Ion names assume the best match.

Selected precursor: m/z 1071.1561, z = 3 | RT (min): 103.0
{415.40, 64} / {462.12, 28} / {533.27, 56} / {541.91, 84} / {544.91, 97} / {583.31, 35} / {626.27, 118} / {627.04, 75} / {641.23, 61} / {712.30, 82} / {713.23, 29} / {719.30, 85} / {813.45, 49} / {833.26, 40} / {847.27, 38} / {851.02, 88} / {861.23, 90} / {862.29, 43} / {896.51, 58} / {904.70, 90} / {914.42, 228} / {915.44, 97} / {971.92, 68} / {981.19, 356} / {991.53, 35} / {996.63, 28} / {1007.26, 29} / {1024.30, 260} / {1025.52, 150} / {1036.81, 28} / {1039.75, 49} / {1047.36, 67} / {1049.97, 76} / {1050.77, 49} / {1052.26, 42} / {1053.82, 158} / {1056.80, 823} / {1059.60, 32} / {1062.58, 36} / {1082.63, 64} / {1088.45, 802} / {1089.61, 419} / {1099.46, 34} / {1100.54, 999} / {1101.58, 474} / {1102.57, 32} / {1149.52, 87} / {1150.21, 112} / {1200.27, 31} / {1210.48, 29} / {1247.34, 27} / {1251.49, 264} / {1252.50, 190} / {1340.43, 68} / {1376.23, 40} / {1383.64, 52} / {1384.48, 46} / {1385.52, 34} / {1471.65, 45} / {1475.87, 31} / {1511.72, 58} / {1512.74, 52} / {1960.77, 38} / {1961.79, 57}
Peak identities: 462.12 y4; 533.27 y5 +A; 719.30 y6 +W; 847.27 y8 +GA; 991.53 y10 +SG; 1088.45 y11 +P; 544.91 y11²⁺; 1251.49 y12 +Y; 626.27 y12²⁺; 1471.65 y14 +GY; 851.02 y17²⁺ +GGD; 1056.80 y22²⁺; 1149.52 y23²⁺ +W; 1200.27 y24²⁺ +T; 583.31 b5; 712.30 b6 +E; 914.42 b8 +TT; 1100.54 b9 +W; 1383.64 b12 +PGE; 1511.72 b14 +GA; 1960.77 b19; 981.19 b19²⁺; 1062.58 b20²⁺ +Y; 1047.36 y22-H2O²⁺; 896.51 b8-H2O; 971.92 b19-H2O²⁺; 1053.82 b20-H2O²⁺ or b20-NH3²⁺; 713.23 b6 iso1; 915.44 b8 iso1; 1089.61 y11 iso1; 1101.58 b9 iso1; 1252.50 y12 iso1; 1384.48 b12 iso1; 1512.74 b14 iso1; 1961.79 b19 iso1
Candidate sequences:
* [TMT6plex]-GGAPAETTWPGEGAGGDGYYPSGGAWAEASR, probability 99%
Mods: a TMT 6/10/11-plex tag on the N-terminus | Error: -0.5 ppm | Intensity explained: 77% | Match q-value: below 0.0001 | From protein: BAG family molecular chaperone regulator 4 (Bag4, Q8CI61) | Location: 55-85 | Observed mass: 3210.446 Da | Order not fixed by the main ion series: G1-A5, P10-E12, G13-A14, G15-D17, G18-Y19, S22-G23, G24-A25, E28-R31

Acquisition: The sample derives from Mus musculus. Protease used: trypsin. The technique used to fragment the peptides was CID. MS2 resolution: low (0.5 m/z tolerance).